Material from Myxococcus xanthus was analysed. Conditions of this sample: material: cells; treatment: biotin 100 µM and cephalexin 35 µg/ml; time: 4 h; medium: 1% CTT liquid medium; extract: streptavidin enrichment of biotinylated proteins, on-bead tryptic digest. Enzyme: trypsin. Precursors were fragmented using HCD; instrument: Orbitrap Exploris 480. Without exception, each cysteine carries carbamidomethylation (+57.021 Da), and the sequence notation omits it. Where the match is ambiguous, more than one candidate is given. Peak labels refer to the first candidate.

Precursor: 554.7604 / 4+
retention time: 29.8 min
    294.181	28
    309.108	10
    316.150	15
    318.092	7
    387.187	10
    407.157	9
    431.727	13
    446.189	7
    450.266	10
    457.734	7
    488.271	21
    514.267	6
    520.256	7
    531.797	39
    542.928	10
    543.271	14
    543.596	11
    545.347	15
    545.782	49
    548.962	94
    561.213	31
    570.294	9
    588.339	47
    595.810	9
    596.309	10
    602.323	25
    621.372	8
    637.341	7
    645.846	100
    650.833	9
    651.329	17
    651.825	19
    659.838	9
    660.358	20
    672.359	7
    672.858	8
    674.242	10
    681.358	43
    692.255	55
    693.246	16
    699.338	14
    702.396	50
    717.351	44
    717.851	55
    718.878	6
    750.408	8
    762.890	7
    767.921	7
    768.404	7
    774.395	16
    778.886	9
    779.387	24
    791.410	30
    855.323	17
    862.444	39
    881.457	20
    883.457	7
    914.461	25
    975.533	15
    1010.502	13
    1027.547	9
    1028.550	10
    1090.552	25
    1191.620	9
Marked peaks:
316.150,internal SID
318.092,internal SDD
387.187,internal ASID
431.727,y7^2
446.189,b4
488.271,y8^2
545.347,y4
545.782,y9^2
561.213,b5
602.323,y10^2
645.846,y11^2
660.358,y5
672.359,y12-H2O^2
672.858,y12-H2O^2 13C
674.242,b6-H2O
681.358,y12^2
692.255,b6
762.890,y13^2
774.395,y6-NH3
791.410,y6
855.323,b7
862.444,y7
975.533,y8
1090.552,y9
Matches:
1) DKSDDMYASIDLAMDKIER | 0.99
Modifications: none
Formula: C92H150N24O35S2
Monoisotopic mass: 2215.0137 Da
Precursor error: -0.5 ppm
Explained intensity: 45%
Order not shown by the fragments: D1-D4, K16-R19
Probable second peptide in the scan: NLDQYISKEFEFK (3+), giving y2 294.181, y4 570.294, y5 699.338, y7 914.461, y8 1027.547